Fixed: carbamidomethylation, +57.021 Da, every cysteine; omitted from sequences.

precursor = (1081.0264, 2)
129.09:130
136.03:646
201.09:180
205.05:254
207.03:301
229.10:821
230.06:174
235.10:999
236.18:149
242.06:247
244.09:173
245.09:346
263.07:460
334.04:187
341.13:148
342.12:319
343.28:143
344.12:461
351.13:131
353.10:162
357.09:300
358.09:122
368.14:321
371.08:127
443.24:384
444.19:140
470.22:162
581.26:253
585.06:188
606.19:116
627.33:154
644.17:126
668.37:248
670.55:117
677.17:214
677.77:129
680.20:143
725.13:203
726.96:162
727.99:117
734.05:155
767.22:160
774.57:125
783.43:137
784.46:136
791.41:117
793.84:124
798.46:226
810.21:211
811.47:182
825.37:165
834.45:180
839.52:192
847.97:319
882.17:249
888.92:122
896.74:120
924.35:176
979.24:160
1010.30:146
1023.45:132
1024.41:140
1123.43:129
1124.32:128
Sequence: VELQDSVTENHVPFVVYAD
Certainty: 0.99
Modifications: none | Elemental formula: C97H145N23O33 | Mass error: +0.3 ppm | Protein: Polycomb protein PHO (pho, Q8ST83) | Protein positions: 502-520 | Taxon: Drosophila melanogaster | Residues whose order the peaks leave open: V1-E2, D5-V12, P13-V15, A18-D19
Fragment annotation: imm(Y) = 136.03, a2 = 201.09, y2 = 205.05, b2 = 229.10, b3 = 342.12, y3 = 368.14, b4 = 470.22, y7 = 810.21, b15 2+ = 847.97

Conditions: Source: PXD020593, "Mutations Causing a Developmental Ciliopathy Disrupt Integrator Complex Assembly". The study's record names Drosophila melanogaster and Homo sapiens. Enzyme used for proteolysis: trypsin. The instrument in this experiment was Orbitrap Fusion. MS2 resolution: low (0.5 m/z tolerance).